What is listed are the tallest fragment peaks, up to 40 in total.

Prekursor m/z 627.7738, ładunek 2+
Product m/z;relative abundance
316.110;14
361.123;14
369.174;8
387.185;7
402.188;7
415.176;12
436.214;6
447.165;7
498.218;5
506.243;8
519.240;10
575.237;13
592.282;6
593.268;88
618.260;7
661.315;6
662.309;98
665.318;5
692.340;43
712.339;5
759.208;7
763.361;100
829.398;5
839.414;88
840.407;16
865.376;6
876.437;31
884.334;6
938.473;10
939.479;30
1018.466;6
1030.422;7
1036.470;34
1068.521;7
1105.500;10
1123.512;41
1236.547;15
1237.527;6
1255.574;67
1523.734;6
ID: MSC[+57.0215]LTPEASMK
Confidence: high, 99%
PTMs: carbamidomethylation on C3
Formula: C50H87N13O18S3
Theoretical neutral mass: 1253.5454 Da
Observed mass: 1253.533 Da
Stretches of unproven order: P6-E7, A8-K11
Peak labels: y4 (436.214), y6 (662.309), y7 (763.361), y8 (876.437), y9 (1036.470), y10 (1123.512), y9-H2O (1018.466), y10-H2O (1105.500), b5-H2O (575.237)

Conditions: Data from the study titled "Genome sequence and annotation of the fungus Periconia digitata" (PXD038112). The sample is from Periconia digitata. The peptides result from digestion with trypsin. Tandem mass spectra were obtained on timsTOF Pro.